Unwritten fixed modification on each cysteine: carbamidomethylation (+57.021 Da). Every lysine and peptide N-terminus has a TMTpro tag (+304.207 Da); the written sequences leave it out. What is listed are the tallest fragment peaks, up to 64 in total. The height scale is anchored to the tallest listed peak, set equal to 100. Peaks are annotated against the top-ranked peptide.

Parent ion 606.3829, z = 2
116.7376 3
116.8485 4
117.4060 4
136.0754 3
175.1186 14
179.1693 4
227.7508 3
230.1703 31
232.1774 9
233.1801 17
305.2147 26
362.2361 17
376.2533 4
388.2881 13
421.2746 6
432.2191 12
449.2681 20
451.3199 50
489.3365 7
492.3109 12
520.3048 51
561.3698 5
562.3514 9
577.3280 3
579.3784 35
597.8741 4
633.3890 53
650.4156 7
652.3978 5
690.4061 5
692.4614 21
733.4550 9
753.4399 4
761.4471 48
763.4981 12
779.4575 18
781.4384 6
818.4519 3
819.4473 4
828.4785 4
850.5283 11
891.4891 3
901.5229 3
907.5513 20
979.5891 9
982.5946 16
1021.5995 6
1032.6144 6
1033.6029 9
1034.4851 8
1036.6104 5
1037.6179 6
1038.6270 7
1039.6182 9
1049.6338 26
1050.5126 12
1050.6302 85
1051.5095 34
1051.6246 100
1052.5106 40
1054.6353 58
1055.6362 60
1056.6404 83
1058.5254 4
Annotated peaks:
451.3199  y1
692.4614  y4
763.4981  y5
850.5283  y6
362.2361  b1
449.2681  b2
520.3048  b3
577.3280  b4
690.4061  b5
761.4471  b6
421.2746  a2
492.3109  a3
733.4550  a6
597.8741  prec-NH3++
305.2147  whole tag
Proposed sequence: GSAGLAK 0.98
Chemical formula: C41[13C]14H96N10[15N]4O15
Monoisotopic mass: 1210.7531 Da
Precursor mass error: -1.5 ppm
Share of listed intensity explained: 25%
Bond coverage: 6 of 6
Source protein: Potassium voltage-gated channel subfamily KQT member 1 (KCNQ1, P51787)
Species: Homo sapiens
Measured neutral mass: 1210.751 Da

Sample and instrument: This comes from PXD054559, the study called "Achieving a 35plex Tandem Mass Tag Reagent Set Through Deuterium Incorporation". In terms of species, the sample is from Homo sapiens. Cell lysis in 8 M urea/EPPS, reduction (TCEP), alkylation (iodoacetamide), chloroform-methanol precipitation, Lys-C/trypsin digestion, TMTpro/TMTproD labelling with bridge channel, pooling, Sep-Pak desalting; Orbitrap Exploris 480 / Eclipse LC-MS/MS. Digestion protease: trypsin. MS/MS fragmentation: HCD.